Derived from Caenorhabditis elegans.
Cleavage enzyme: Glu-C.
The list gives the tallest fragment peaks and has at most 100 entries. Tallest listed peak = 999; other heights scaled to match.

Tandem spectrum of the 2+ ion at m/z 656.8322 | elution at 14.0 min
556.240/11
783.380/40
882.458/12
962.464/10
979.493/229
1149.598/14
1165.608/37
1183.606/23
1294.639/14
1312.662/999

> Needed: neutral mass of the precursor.
1311.650 Da, i.e. (m/z − 1.00728) × 2.

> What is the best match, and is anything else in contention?
* YGLPVQVRDHE (99%)

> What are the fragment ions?
y4 556.24; y6 783.38; y7 882.46; y8 979.49; y10 1149.60; b10 1165.61; y8-NH3 962.46; p 1312.66

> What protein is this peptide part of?
Pre-mRNA-splicing factor RBM22 (rbm-22, Q22412), residues 91 to 101.

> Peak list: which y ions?
y4, y6, y7, y8 and y10.